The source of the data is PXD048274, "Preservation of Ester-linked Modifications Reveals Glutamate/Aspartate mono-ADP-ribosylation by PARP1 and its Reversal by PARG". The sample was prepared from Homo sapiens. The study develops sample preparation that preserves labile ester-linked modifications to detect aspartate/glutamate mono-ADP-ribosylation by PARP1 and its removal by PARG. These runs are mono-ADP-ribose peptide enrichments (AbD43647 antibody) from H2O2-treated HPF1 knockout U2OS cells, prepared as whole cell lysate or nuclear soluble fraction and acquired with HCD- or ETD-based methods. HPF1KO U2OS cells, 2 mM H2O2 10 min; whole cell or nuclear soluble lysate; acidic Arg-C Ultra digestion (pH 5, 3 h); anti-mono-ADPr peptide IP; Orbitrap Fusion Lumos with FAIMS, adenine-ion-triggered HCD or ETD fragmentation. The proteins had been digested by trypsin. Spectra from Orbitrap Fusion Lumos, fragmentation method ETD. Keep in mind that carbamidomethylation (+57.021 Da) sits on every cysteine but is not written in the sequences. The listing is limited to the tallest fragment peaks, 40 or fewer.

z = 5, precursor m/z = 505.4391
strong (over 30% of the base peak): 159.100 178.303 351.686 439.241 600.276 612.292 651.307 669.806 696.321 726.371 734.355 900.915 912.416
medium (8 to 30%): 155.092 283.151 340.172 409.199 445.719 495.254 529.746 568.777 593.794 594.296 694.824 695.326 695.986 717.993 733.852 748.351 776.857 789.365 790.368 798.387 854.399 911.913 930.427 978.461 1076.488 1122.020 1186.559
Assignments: z1 159.100, z6 2+ 351.686, z7 2+ 409.199, z10 2+ 568.777, z11 2+ 612.292, z12 2+ 669.806, z13 2+ 733.852, z16 3+ 600.276, z19 3+ 695.986, c1 155.092, c2 283.151, c3 340.172, c4 439.241, c7 726.371, c9 930.427, c10 2+ 529.746, c11 2+ 593.794, c12 2+ 651.307, c13 2+ 694.824, c16 2+ 854.399, c17 2+ 911.913, c22 3+ 789.365, c11 2+ isotope 594.296, c13 2+ isotope 695.326, z19 3+ isotope 696.321, z13 2+ isotope 734.355, c17 2+ isotope 912.416
Rank 1: HQGVMVGM(ox)GQKDSYVGDEAQSKR (very strong)
Modifications: oxidation on M8 | Share of listed intensity explained: 69% | Backbone bonds with an ion: 13 of 22 | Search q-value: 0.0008 | Order not fixed by the main ion series: M5-G7, M8-G9, Y14-G16, E18-K22